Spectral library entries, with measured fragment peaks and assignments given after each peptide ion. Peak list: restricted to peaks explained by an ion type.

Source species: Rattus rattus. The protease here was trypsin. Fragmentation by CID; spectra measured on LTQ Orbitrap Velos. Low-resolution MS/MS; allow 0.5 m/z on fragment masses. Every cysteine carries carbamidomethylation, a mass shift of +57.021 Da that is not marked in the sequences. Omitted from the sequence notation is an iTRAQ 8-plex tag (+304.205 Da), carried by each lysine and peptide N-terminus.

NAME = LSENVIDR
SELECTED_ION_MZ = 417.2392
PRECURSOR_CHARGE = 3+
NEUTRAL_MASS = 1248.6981
# MZ|intensity|label
424.39|100|b5^2
175.10|55|y1
748.44|52|b4
616.35|44|y5
290.21|31|y2
308.81|30|y5^2
502.31|25|y4
374.82|21|b4^2
634.43|15|b3
505.32|14|b2
158.09|10|y1-17
365.96|10|b4-18^2
385.27|9|y3-18
617.34|9|y5 isotope
390.39|6|a1
251.74|5|y4^2
487.32|5|b2-18
749.44|5|b4 isotope
847.53|4|b5
Probability: 99%

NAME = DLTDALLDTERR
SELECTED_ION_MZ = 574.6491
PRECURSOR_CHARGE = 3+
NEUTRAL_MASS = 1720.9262
# MZ|intensity|label
487.46|100|y8^2
749.54|78|b4
652.10|68|y11^2
420.35|66|b1
281.33|44|y4^2
820.59|36|b5
659.39|31|y5-17
772.53|27|y6-17
774.70|26|b11^2
933.62|22|b6
750.58|21|b4 isotope
544.40|20|y4-17
616.39|17|b3-18
331.36|16|y2
166.16|16|y2^2
1161.74|15|b8
533.40|15|b2
175.19|13|y1
773.61|13|y6-17 isotope
1391.76|12|b10
676.40|11|y5
586.62|10|y10-18^2
543.38|8|y4-18
1392.72|8|b10 isotope
660.47|8|y5-17 isotope
821.52|8|b5 isotope
545.40|7|y4-17 isotope
395.38|7|y6^2
1162.78|7|b8 isotope
934.62|6|b6 isotope
658.42|6|y5-18
Probability: 99%